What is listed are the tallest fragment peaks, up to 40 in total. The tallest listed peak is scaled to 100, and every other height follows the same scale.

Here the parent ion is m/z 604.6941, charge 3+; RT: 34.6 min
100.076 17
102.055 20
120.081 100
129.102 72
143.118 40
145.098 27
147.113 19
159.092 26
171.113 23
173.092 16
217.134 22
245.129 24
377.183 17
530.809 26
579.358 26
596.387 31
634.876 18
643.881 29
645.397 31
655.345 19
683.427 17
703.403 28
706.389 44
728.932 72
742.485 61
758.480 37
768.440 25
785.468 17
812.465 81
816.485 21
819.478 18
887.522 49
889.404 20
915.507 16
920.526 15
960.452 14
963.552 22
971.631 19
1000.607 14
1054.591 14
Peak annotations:
- 102.055: immonium E
- 129.102: y1-H2O
- 147.113: y1
- 579.358: b6-NH3
- 596.387: b6
- 645.397: y6
- 683.427: b7
- 758.480: y7
- 812.465: b8
- 887.522: y8
- 1000.607: y9
- 1054.591: b10
Top hit: LRGVGLSEIELNTLGIK
Assignment confidence: 0.90
Modifications: none; Molecular formula: C80H142N22O25; Calculated mass: 1811.0516 Da; Explained intensity: 34%; Bond coverage: 7 of 16; From protein: Archaeal glutamate synthase [NADPH] (gltB, Q6M137); Position in protein: 490-506

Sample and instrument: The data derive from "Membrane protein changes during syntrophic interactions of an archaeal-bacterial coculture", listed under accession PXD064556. The study covers Nitratidesulfovibrio vulgaris str. Hildenborough and Methanococcus maripaludis S2. Recorded for this sample: treatment: monoculture; material: whole cells; medium: CCMA medium, anaerobic, 37 °C; time: stationary phase. The peptides result from digestion with trypsin. Measured on Orbitrap Exploris 480 (HCD).